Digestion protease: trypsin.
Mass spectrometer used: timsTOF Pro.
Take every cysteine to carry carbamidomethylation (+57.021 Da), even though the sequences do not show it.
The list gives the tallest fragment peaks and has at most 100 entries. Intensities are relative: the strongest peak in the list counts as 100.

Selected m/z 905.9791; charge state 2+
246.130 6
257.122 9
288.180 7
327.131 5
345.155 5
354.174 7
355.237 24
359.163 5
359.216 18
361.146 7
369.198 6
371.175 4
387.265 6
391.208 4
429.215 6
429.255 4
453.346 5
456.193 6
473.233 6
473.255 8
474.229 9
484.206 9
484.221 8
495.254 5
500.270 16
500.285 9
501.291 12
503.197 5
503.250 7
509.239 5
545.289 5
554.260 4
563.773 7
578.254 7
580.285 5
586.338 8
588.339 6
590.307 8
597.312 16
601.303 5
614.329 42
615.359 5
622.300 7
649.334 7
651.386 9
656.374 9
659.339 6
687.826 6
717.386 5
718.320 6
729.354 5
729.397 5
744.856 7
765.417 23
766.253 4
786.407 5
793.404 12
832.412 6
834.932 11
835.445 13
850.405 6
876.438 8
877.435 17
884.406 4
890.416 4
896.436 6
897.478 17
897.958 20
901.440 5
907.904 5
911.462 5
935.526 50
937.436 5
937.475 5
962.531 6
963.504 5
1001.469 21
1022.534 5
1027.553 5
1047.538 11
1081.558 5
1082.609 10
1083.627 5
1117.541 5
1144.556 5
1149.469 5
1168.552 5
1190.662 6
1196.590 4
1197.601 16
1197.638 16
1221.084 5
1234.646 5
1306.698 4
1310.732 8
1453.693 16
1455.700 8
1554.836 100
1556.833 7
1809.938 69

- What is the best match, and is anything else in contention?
  AANPFLN[+0.9840]FGINTYVIR
How sure: 99%

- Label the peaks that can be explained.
  257.122 b3 | 354.174 b4 | 387.265 y3 | 484.221 b5-NH3 | 586.338 a6 | 590.307 y10-H2O^2 | 597.312 b6-NH3 | 614.329 b6 | 651.386 y5 | 729.354 b7 | 729.397 y12^2 | 765.417 y6 | 834.932 y14^2 | 876.438 b8 | 897.478 precursor-NH3^2 | 935.526 y8 | 1082.609 y9 | 1197.638 y10 | 1310.732 y11 | 1554.836 y13